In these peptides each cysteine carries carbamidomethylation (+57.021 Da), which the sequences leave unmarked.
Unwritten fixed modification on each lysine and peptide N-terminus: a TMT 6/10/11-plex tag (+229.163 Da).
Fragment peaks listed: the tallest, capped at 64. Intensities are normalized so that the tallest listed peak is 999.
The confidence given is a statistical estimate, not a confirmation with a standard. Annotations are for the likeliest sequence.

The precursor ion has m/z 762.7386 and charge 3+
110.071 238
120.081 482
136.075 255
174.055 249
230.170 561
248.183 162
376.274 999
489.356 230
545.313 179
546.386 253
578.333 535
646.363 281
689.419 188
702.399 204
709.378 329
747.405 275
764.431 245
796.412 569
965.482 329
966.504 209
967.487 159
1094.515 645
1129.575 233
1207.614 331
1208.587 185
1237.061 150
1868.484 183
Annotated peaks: [(376.274, "y1"), (578.333, "y3"), (709.378, "y4"), (796.412, "y5"), (966.504, "y7"), (545.313, "b3"), (646.363, "b4"), (747.405, "b5"), (965.482, "b6"), (1094.515, "b7"), (1207.614, "b8"), (230.170, "cleaved tag")]
Candidate sequences: {"DSITTW[Dioxidation]EILAVSMSDK": "very likely, 90%"}
Modified residues: dioxidation on W6; Chemical formula: C94[13C]8H166N20[15N]2O34S; Calculated mass: 2285.1867 Da; Precursor error: +3.2 ppm; Explained intensity: 61%; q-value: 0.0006; Protein match: Complement C3 (C3, P01024); Neutral mass: 2285.194 Da; Order not shown by the fragments: D1-I3, A10-V11, S14-D15

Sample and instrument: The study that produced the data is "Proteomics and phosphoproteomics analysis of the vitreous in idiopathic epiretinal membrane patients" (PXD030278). Source organism: Homo sapiens. Recorded for this sample: material: vitreous humor. Digestion: trypsin. The instrument in this experiment was Orbitrap Exploris 480; ions were fragmented by HCD.